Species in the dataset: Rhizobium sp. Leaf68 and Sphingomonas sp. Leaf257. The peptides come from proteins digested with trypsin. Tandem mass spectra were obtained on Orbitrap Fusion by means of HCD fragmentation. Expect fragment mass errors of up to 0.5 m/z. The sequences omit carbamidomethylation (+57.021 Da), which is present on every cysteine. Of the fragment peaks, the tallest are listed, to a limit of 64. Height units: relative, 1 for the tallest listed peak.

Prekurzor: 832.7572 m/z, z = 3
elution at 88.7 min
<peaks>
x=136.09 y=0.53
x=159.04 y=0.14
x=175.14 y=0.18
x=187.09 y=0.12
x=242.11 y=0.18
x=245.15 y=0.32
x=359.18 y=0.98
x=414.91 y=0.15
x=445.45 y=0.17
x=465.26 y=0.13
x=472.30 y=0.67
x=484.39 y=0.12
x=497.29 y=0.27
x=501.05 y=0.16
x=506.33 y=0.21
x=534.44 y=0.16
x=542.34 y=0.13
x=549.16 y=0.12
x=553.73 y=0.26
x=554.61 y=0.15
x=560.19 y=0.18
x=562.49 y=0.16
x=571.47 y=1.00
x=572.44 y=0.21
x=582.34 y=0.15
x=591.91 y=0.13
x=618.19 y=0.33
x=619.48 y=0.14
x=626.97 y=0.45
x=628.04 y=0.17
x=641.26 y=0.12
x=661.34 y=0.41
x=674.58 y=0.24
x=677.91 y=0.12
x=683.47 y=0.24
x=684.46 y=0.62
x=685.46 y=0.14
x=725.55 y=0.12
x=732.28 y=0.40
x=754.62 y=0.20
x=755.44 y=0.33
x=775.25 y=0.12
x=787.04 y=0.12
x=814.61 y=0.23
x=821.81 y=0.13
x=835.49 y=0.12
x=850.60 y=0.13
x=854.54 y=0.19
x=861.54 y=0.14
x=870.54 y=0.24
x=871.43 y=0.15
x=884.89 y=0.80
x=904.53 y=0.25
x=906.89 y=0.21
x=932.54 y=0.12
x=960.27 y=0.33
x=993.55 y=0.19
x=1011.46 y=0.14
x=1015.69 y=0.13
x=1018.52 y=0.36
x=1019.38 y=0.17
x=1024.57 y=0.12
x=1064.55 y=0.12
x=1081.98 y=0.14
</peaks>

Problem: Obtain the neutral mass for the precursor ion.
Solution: From (m/z − 1.00728) × 3 we get 2495.250 Da.

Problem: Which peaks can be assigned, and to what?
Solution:
- y1, 175.14
- y3, 359.18
- y4, 472.30
- y5, 571.47
- y6, 684.46
- y7, 755.44
- y8, 870.54
- y18^2, 960.27
- y19^2, 1024.57
- y20^2, 1081.98
- b17^2, 906.89
- y2-NH3, 245.15
- y19-H2O^2, 1015.69
- immonium Y, 136.09
- y5 isotope, 572.44
- y6 isotope, 685.46

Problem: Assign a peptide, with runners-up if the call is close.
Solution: IGYDEPVSHLLQGGCDAIVIPSR 99%

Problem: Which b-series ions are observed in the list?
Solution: b17.

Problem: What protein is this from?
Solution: Glycogen synthase (glgA, A0ABU5LS39, Sphingomonas sanguinis), residues 357 to 379.

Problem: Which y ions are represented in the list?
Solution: y1, y3, y4, y5, y6, y7, y8, y18, y19 and y20.

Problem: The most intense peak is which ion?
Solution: m/z: 571.47 | Ion: y5 | Description: the last 5 residues (VIPSR), charge 1+